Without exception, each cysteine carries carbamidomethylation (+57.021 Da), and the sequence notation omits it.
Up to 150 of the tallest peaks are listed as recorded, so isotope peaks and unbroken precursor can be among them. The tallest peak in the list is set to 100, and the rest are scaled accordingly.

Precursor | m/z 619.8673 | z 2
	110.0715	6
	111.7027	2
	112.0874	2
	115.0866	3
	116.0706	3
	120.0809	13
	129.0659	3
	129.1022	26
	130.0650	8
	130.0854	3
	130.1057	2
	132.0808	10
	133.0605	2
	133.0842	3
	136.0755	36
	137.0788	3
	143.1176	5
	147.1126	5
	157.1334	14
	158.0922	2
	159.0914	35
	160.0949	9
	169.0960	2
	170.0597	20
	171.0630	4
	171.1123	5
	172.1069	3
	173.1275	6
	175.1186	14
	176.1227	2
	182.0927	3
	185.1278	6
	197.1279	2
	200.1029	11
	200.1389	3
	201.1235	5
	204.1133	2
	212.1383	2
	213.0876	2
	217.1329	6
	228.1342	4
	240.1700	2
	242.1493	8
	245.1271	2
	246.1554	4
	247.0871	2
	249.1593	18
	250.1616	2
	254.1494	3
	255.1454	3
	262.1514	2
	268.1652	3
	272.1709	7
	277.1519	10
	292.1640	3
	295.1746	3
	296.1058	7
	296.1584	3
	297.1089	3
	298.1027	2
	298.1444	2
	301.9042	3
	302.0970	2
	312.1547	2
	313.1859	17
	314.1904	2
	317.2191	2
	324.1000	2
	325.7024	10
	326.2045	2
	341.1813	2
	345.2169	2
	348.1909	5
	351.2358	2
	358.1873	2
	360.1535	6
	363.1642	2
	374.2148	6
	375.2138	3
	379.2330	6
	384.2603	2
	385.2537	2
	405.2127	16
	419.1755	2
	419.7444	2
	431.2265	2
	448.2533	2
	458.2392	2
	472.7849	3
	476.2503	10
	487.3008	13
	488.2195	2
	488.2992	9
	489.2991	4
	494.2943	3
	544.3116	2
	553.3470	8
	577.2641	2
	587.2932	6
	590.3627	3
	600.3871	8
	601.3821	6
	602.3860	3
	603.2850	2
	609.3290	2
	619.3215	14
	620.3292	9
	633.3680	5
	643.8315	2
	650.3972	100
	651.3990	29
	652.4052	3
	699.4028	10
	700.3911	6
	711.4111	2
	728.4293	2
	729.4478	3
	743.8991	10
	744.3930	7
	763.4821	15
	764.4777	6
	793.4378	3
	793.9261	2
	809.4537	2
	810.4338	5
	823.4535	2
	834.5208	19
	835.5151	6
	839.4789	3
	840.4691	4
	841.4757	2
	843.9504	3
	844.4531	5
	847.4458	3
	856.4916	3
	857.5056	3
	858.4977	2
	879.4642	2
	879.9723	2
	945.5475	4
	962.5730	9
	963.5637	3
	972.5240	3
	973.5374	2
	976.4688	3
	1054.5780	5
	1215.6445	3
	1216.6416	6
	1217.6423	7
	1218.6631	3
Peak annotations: 175.1186 (y1); 272.1709 (y2); 385.2537 (y3); 553.3470 (y5); 650.3972 (y6); 325.7024 (y6++); 763.4821 (y7); 834.5208 (y8); 962.5730 (y9); 277.1519 (b2); 405.2127 (b3); 476.2503 (b4); 158.0922 (y1-NH3); 255.1454 (y2-NH3); 633.3680 (y6-NH3); 945.5475 (y9-NH3); 458.2392 (b4-H2O); 249.1593 (a2); 448.2533 (a4); 313.1859 (int LQA); 379.2330 (int ALPP); 112.0874 (immonium R-NH3); 136.0755 (immonium Y); 137.0788 (immonium Y 13C); 176.1227 (y1 13C); 250.1616 (a2 13C); 314.1904 (int LQA 13C); 326.2045 (y6++ 13C); 651.3990 (y6 13C); 652.4052 (y6 13C2)
Possible sequences:
* YLQALPPAIPR [99%]
Formula: C59H95N15O14
Theoretical neutral mass: 1237.7183 Da
Error: +1.4 ppm
Cleavages seen: 8 of 10
Neutral mass: 1237.720 Da
Order taken from the database: Y1-L2, P7-A8

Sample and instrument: Enzyme used for proteolysis: trypsin. Note that the data were acquired on Q Exactive with HCD fragmentation.